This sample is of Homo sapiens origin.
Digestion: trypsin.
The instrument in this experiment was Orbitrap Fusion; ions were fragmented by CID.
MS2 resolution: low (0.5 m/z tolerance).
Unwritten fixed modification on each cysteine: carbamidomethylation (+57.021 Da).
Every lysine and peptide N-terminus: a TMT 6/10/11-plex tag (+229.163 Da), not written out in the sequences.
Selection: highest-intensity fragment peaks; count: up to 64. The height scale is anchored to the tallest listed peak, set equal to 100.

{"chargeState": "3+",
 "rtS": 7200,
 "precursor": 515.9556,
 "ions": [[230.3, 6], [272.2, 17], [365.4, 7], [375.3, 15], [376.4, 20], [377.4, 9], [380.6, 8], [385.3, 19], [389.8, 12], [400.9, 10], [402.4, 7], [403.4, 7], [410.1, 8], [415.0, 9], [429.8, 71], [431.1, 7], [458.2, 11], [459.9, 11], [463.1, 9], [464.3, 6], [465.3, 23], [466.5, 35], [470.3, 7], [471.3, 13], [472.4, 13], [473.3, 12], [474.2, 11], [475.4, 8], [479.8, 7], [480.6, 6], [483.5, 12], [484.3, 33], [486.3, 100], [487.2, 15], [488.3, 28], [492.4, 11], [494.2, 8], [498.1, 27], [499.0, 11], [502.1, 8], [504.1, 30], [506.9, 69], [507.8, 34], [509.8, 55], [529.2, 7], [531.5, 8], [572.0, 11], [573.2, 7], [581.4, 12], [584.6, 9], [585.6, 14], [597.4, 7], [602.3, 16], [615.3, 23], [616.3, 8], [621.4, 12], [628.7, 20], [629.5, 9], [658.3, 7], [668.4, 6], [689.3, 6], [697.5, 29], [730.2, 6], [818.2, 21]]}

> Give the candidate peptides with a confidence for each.
QLMSELETLPR, probability 99%

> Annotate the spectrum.
272.2: y2
385.3: y3
486.3: y4
615.3: y5
471.3: b2
602.3: b3
689.3: b4
818.2: b5
466.5: b6++
581.4: b8++
509.8: precursor-H2O+++
487.2: y4 M+1
616.3: y5 M+1